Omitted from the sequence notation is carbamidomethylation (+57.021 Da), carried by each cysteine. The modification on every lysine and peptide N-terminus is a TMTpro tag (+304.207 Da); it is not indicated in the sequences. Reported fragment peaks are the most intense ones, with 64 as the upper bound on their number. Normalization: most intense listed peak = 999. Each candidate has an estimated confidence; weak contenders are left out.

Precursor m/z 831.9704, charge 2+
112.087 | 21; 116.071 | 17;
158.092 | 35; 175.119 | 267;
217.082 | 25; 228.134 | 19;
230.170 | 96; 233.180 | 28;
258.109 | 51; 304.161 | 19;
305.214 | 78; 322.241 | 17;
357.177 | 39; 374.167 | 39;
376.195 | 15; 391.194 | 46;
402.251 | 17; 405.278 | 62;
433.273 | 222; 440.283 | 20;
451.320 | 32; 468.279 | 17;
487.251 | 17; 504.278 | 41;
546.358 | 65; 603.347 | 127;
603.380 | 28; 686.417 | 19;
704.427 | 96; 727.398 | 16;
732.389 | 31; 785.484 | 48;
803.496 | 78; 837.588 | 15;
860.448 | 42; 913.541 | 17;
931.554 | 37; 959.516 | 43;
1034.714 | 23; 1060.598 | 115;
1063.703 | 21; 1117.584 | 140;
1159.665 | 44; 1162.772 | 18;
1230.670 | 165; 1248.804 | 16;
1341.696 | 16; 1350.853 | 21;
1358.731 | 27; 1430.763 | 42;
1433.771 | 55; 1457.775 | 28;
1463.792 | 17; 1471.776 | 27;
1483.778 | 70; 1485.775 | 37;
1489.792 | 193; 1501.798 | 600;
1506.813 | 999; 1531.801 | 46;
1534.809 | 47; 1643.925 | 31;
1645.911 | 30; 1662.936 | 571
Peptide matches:
  QLGTVQQ[Deamidated]VISER | 99%
Modified residues: deamidation on Q7 | Elemental formula: C65[13C]7H124N18[15N]2O24 | Calculated monoisotopic mass: 1661.9273 Da | Mass error: -0.6 ppm | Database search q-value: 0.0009 | Protein match: Collagen alpha-3(VI) chain (COL6A3, P12111) | Protein's organism: Homo sapiens
Peak identities:
112.087,immonium R-NH3
158.092,y1-NH3
175.119,y1
304.161,y2
305.214,tag ion
357.177,int. VQQ[Deamidated]
374.167,y3-NH3
391.194,y3
405.278,a1
433.273,b1
487.251,y4-NH3
504.278,y4
546.358,b2
603.347,y5
603.380,b3
686.417,b4-H2O
704.427,b4
732.389,y6
785.484,b5-H2O
803.496,b5
860.448,y7
913.541,b6-H2O
931.554,b6
959.516,y8
1060.598,b7
1117.584,y10
1159.665,b8
1230.670,y11
1662.936,precursor

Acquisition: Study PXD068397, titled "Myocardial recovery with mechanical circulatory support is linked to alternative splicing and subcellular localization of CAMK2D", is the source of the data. Species sampled: Homo sapiens. Proteolytic enzyme: trypsin. The peptides were measured on Q Exactive HF-X. Fragment peaks have been charge-reduced to 1+ wherever their charge could be determined.